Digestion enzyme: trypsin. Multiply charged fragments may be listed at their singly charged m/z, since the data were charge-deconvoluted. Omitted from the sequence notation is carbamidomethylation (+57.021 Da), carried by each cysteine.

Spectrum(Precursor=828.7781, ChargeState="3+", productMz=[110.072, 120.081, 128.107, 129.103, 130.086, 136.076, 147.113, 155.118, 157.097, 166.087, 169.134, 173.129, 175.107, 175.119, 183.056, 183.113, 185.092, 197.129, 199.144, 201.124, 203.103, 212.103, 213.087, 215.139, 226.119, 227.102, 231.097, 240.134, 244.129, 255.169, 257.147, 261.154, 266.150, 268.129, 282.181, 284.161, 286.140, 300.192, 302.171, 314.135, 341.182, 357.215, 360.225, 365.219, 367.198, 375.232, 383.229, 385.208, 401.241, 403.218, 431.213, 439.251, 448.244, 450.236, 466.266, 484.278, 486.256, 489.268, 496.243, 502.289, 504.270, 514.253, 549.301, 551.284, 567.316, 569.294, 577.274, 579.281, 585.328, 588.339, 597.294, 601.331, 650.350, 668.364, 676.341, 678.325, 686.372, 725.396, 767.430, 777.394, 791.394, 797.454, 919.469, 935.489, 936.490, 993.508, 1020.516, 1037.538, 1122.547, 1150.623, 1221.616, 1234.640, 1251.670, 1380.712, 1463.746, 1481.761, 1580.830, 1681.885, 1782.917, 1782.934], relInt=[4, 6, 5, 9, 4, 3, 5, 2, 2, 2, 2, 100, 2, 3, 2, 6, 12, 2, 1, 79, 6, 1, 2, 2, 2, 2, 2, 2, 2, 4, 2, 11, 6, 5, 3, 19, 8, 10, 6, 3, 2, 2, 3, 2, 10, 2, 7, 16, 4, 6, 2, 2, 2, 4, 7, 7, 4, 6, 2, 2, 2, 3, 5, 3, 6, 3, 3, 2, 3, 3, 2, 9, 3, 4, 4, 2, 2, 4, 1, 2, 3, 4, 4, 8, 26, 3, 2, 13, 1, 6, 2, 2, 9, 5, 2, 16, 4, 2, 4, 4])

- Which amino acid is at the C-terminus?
  It is lysine (K).

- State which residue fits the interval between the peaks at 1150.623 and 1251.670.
  A gap of 101.047 fits threonine (T), residue mass 101.048.

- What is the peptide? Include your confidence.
  TVVTTTVTTVTETLTPNHVEVNK - confident, 99%

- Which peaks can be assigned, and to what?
  110.072: imm H | 129.103: y1-H2O | 130.086: y1-NH3 | 147.113: y1 | 173.129: a2 | 175.107: int. TT-CO | 183.113: b2-H2O | 185.092: int. TT-H2O | 197.129: int. TL-H2O | 199.144: int. VV | 201.124: b2 | 203.103: int. TT | 212.103: int. PN | 213.087: int. TE-H2O | 215.139: int. TL | 231.097: int. TE | 244.129: y2-NH3 | 261.154: y2 | 282.181: b3-H2O | 284.161: int. VTT-H2O | 300.192: b3 | 302.171: int. VTT | 360.225: y3 | 383.229: b4-H2O | 401.241: b4 | 403.218: int. VTTT | 431.213: int. TVTE | 484.278: b5-H2O | 489.268: y4 | 502.289: b5 | 577.274: int. PNHVE | 585.328: b6-H2O | 588.339: y5 | 676.341: int. PNHVEV | 725.396: y6 | 919.469: y8-NH3 | 936.490: y8 | 1020.516: y9-NH3 | 1037.538: y9 | 1150.623: y10 | 1234.640: y11-NH3 | 1251.670: y11 | 1380.712: y12 | 1463.746: y13-H2O | 1481.761: y13 | 1580.830: y14 | 1681.885: y15 | 1782.917: y16

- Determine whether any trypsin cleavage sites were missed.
  Missed sites: 0.

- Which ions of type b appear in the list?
  b2, b3, b4 and b5.